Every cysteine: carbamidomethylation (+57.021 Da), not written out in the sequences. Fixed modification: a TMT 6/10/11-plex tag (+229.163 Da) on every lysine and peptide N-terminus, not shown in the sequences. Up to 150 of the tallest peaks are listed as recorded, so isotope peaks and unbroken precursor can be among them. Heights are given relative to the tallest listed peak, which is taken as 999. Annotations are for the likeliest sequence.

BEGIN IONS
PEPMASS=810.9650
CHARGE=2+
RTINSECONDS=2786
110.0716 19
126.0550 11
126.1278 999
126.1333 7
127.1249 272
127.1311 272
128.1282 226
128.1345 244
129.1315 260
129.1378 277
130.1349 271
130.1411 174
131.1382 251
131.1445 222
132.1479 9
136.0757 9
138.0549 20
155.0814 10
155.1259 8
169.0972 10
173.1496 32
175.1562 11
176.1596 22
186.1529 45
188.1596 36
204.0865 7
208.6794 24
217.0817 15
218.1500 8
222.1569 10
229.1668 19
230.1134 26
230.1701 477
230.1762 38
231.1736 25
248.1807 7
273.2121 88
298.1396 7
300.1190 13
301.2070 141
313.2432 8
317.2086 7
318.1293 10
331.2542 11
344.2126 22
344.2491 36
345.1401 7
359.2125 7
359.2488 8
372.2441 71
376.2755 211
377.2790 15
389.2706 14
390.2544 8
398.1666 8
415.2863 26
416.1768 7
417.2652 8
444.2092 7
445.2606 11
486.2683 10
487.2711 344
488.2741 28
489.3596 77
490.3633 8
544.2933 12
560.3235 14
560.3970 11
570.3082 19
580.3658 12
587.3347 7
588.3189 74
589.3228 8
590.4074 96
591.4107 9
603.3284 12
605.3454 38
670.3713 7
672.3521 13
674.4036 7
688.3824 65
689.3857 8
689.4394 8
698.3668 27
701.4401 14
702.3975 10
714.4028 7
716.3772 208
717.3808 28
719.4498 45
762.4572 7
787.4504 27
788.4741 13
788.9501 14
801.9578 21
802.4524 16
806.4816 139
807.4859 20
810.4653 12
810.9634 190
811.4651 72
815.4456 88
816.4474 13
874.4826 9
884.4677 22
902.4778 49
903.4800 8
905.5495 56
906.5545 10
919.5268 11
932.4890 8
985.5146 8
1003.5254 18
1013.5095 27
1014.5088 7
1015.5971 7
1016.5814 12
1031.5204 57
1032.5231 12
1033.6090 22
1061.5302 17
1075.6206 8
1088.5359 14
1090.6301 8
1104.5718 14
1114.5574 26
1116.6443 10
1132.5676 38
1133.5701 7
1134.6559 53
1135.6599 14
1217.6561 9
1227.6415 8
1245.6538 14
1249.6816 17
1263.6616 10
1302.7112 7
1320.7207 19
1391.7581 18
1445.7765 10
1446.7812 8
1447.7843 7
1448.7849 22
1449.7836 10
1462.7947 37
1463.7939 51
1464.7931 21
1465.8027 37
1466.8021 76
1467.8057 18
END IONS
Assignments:
126.1278: tag reporter
126.1333: tag reporter
127.1249: tag reporter
127.1311: tag reporter
128.1282: tag reporter
128.1345: tag reporter
129.1315: tag reporter
129.1378: tag reporter
130.1349: tag reporter
130.1411: tag reporter
131.1382: tag reporter
131.1445: tag reporter
132.1479: tag reporter isotope
217.0817: DT internal
230.1134: TQ internal
230.1701: tag ion
231.1736: tag ion isotope
273.2121: a1
300.1190: SET-H2O internal
301.2070: b1
318.1293: SET internal
344.2491: a2
345.1401: DTQ internal
359.2488: y1-NH3
372.2441: b2
376.2755: y1
377.2790: y1 isotope
416.1768: ADTQ internal
444.2092: DTQV internal
487.2711: b3
488.2741: b3 isotope
489.3596: y2
490.3633: y2 isotope
560.3235: a4
570.3082: b4-H2O
588.3189: b4
589.3228: b4 isotope
590.4074: y3
591.4107: y3 isotope
688.3824: a5
689.3857: a5 isotope
698.3668: b5-H2O
701.4401: y4-H2O
716.3772: b5
717.3808: b5 isotope
719.4498: y4
787.4504: a6
788.4741: y5-H2O
801.9578: p-H2O^2+
802.4524: p-H2O^2+ isotope
806.4816: y5
807.4859: y5 isotope
810.9634: p^2+
811.4651: p^2+ isotope
815.4456: b6
816.4474: b6 isotope
874.4826: a7
884.4677: b7-H2O
902.4778: b7
903.4800: b7 isotope
905.5495: y6
906.5545: y6 isotope
1003.5254: a8
1013.5095: b8-H2O
1014.5088: b8-H2O isotope
1015.5971: y7-H2O
1016.5814: y7-NH3
1031.5204: b8
1032.5231: b8 isotope
1033.6090: y7
1104.5718: a9
1114.5574: b9-H2O
1116.6443: y8-H2O
1132.5676: b9
1133.5701: b9 isotope
1134.6559: y8
1135.6599: y8 isotope
1217.6561: a10
1227.6415: b10-H2O
1245.6538: b10
1249.6816: y9
1302.7112: y10-H2O
1320.7207: y10
Assignment: AADTQVSETLK
Conf.: secure
Modified residues: only the fixed ones; Mass error: +1.1 ppm; Bonds covered: 10 of 10; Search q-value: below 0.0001; Protein match: Stalled ribosome sensor GCN1 (GCN1, Q92616); Organism: Homo sapiens; Precursor neutral mass: 1619.915 Da
Likely interfering peptide: NTTGVTEEALK [z=2] - b2 445.2606, y3 560.3970, b4 603.3284, y4 689.4394, b5 702.3975, y6 919.5268, b7 932.4890, b8 1061.5302, y8 1075.6206

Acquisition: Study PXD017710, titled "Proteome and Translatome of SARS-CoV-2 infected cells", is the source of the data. The sample is from Homo sapiens. Sample details: run type: fraction series; material: cells; fraction: 3. Digestion of the proteins employed trypsin. Spectra were recorded on Q Exactive HF using HCD fragmentation.